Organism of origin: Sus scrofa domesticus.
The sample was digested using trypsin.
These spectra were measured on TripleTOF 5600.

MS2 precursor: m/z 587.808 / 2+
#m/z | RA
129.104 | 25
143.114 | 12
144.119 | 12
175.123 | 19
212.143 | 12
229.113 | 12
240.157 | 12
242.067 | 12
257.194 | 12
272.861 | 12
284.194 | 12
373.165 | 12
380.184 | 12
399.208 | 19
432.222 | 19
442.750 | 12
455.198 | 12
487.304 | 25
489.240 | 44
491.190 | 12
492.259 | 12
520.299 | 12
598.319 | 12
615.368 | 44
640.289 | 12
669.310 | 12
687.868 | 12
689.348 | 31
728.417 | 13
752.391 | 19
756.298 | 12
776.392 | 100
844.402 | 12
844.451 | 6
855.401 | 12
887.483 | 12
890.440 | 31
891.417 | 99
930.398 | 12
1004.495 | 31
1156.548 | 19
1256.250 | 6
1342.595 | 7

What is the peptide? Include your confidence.
GIIDSTVGEQR
Estimated probability: 99%

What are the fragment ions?
ion	m/z
b3	284.19
y7-NH3^2	380.18
y3	432.22
y4	489.24
y6	689.35
y7	776.39
y8	891.42
y9	1004.50

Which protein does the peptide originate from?
Calcium-transporting ATPase (ATP2B4, A0A8D1J944), residues 767 to 777 (other genes whose proteins hold it: 2).

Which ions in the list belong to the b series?
b3.